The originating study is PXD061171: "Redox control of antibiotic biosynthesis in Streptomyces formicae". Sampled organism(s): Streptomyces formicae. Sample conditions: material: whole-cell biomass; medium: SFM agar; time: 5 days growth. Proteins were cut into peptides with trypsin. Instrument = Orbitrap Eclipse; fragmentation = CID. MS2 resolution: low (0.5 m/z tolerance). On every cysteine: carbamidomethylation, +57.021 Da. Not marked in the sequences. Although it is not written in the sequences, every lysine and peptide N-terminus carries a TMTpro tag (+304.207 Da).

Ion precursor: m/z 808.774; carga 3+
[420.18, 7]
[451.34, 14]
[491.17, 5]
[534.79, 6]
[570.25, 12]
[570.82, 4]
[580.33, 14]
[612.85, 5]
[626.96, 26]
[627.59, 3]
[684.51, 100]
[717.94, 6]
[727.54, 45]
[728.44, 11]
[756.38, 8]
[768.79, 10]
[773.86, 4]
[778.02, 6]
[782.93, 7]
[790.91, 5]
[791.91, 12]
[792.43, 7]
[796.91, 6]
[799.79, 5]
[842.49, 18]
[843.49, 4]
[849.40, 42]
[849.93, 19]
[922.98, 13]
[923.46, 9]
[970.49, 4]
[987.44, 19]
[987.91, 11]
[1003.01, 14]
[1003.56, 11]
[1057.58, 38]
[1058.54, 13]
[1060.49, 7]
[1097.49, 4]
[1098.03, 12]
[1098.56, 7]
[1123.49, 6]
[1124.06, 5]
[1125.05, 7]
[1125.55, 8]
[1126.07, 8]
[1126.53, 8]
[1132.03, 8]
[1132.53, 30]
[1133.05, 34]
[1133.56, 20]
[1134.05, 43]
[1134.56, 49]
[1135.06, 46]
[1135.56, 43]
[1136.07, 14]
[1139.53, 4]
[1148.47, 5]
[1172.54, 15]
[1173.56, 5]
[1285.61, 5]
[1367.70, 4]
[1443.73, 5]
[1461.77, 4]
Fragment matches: 420.18 b(1), 451.34 y(1), 534.79 b(4)++, 570.25 b(5)++, 580.33 y(2), 626.96 b(6)++, 684.51 b(7)++, 727.54 y(3), 728.44 y(3) isotope, 778.02 y(11)-H2O++, 782.93 b(9)-H2O++, 791.91 b(9)++, 842.49 y(4), 843.49 y(4) isotope, 849.40 b(10)++, 922.98 b(11)++, 970.49 y(5), 987.44 b(12)++, 1003.01 y(12)++, 1057.58 y(6), 1058.54 y(6) isotope, 1139.53 b(5), 1172.54 y(7), 1173.56 y(7) isotope, 1285.61 y(8), 1367.70 b(7), 1443.73 y(10)
Possible sequences: {"DKESAIDSQDFEK": "99%"}
Calculated mass: 2423.3002 Da
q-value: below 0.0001
Residues the ladder does not order: K2-E3